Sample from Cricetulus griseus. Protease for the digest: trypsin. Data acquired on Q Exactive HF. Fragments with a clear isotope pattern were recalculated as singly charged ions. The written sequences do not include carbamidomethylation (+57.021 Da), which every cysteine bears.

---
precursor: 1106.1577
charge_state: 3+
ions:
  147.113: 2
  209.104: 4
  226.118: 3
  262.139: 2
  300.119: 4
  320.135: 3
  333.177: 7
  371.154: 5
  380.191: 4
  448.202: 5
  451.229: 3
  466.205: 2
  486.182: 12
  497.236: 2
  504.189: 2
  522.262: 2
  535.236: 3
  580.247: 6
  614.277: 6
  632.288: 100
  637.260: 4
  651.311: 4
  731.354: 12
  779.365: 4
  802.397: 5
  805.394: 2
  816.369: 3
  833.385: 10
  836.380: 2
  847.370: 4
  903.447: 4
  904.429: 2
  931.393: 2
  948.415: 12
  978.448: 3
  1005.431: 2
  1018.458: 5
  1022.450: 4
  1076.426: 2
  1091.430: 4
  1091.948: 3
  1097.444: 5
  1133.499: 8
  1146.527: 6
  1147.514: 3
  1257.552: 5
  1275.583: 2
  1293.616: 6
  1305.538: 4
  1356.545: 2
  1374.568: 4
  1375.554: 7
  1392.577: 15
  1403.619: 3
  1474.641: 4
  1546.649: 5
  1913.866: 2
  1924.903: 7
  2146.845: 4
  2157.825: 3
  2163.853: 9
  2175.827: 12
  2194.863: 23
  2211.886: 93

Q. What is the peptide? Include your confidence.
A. HAEQNGPVDGQGDSPGPQAAEQGADTAVPSDADK, 99%

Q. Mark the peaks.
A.
y1+	147.11
b2+	209.10
int. PQ	226.12
y2+	262.14
int. DSP	300.12
b3-H2O+	320.14
y3+	333.18
int. PSDA	371.15
int. PGPQ	380.19
y4+	448.20
int. PGPQA	451.23
b4+	466.21
int. PSDAD	486.18
int. PVDGQ	497.24
y5+	535.24
b5+	580.25
y6-H2O+	614.28
y6+	632.29
b6+	637.26
y7+	731.35
y8+	802.40
a8+	805.39
b8-NH3+	816.37
b8+	833.39
y9+	903.45
b9-NH3+	931.39
b9+	948.42
b10+	1005.43
y10+	1018.46
b11+	1133.50
y12+	1146.53
y24-H2O++	1147.51
y13-NH3+	1257.55
b13+	1305.54
b14-H2O+	1374.57
b14-NH3+	1375.55
b14+	1392.58
y14+	1403.62
y15+	1474.64
b16+	1546.65
b20+	1913.87
y20+	1924.90

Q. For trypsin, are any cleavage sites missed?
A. None present.

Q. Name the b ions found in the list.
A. b2, b4, b5, b6, b8, b9, b10, b11, b13, b14, b16 and b20.

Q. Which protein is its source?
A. Heat shock 70 kDa protein 4 (Hspa4, A0A9J7JVZ4), residues 799 to 832; it is shared, with other genes numbering 3.